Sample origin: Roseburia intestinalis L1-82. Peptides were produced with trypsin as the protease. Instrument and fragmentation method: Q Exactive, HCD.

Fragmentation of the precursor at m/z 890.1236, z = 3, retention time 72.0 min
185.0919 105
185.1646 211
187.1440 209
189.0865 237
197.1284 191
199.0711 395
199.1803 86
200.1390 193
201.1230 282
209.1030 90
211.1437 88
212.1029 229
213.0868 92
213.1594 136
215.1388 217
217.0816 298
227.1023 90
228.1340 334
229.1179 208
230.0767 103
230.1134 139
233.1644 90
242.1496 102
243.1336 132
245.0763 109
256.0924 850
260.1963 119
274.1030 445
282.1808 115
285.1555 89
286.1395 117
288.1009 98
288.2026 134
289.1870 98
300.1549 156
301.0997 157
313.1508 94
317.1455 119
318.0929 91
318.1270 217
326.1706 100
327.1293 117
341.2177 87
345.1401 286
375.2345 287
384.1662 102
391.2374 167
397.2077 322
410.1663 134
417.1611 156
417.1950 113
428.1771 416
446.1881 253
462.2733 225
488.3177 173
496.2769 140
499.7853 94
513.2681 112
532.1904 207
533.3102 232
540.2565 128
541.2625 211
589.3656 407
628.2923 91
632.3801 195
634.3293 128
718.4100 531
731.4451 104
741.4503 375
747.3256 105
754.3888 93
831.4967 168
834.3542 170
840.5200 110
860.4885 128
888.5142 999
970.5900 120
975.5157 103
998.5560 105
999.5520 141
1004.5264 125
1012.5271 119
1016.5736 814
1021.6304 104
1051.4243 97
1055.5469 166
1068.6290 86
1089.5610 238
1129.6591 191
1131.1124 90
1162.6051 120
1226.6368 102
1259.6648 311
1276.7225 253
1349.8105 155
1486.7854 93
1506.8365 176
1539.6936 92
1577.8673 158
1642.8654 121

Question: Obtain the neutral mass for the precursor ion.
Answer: 2667.349 Da, from (m/z − 1.00728) × 3.

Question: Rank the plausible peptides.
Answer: DTGATISPFHAFM[+15.9949]FLQGLETLSLR
Confidence in the match: 0.99
Other contenders: -

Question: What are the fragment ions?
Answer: internal SP (185.0919), internal TI-CO (187.1440), a2 (189.0865), internal TI-H2O (197.1284), b2-H2O (199.0711), internal IS (201.1230), internal HA (209.1030), internal TGA-H2O (212.1029), internal TI (215.1388), b2 (217.0816), internal TGA (230.1134), internal LQ (242.1496), internal LE (243.1336), b3-H2O (256.0924), b3 (274.1030), y2 (288.2026), internal GLE (300.1549), a4 (317.1455), b4-H2O (327.1293), b4 (345.1401), y3 (375.2345), b5-H2O (428.1771), b5 (446.1881), y4 (488.3177), y9-H2O²⁺ (499.7853), b6-H2O (541.2625), y5 (589.3656), b7-H2O (628.2923), y6 (718.4100), internal PFHAFM[+15.9949] (747.3256), y7 (831.4967), y8 (888.5142), y9-H2O (998.5560), y9-NH3 (999.5520), y9 (1016.5736), y18²⁺ (1055.5469), y10 (1129.6591), y20²⁺ (1162.6051), y22²⁺ (1226.6368), y11 (1276.7225), y13-CH4SO (1506.8365), b14 (1539.6936), y14-CH4SO (1577.8673)

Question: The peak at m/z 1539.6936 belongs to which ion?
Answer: At m/z 1539.6936 the ion is b14, which denotes the first 14 residues (DTGATISPFHAFMF), charge 1+.

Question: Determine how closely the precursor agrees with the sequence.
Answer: Theoretical m/z 890.1195; mass error +4.6 ppm.

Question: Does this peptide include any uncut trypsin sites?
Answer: Missed sites: 0.

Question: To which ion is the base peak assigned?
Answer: You are looking at y8 at m/z 888.5142, which corresponds to the last 8 residues (GLETLSLR), charge 1+.